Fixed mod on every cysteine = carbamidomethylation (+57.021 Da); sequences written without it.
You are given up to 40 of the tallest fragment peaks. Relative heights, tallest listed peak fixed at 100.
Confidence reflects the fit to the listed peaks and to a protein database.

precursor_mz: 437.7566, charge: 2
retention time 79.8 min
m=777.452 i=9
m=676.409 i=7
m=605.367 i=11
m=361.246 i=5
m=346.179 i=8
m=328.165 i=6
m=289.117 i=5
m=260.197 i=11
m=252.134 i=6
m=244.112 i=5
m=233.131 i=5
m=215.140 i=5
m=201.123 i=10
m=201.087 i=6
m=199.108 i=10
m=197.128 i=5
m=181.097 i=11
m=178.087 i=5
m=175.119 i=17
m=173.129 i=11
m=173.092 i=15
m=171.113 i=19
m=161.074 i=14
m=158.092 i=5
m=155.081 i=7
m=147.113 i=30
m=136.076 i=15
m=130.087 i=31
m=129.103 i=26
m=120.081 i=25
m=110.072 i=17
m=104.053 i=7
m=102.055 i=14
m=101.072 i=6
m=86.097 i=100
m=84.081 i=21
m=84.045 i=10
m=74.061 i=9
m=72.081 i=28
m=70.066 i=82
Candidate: PTAPFTLK
Probability: 0.99
Other possibilities: nothing close
Formula: C42H67N9O11; Calculated mass: 873.4960 Da; Mass error: +3.0 ppm; From protein: WD_REPEATS_REGION domain-containing protein (swan-1, Q93758); Organism: Caenorhabditis elegans; Neutral mass: 873.499 Da
Assignments:
147.113  y1
260.197  y2
361.246  y3
605.367  y5
676.409  y6
777.452  y7
199.108  b2
129.103  y1-H2O
130.087  y1-NH3
181.097  b2-H2O
252.134  b3-H2O
171.113  a2
155.081  TA-H2O internal
173.092  TA internal
197.128  TL-H2O internal
215.140  TL internal
328.165  PFT-H2O internal
346.179  PFT internal
70.066  immonium P
74.061  immonium T
84.081  immonium K-NH3
86.097  immonium L/I
120.081  immonium F

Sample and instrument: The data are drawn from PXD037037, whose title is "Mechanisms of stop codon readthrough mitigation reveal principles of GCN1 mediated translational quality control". Organisms in this study: Caenorhabditis elegans and Homo sapiens. The proteins were cleaved with trypsin. The measurements used Q Exactive HF as the mass spectrometer and HCD for fragmentation.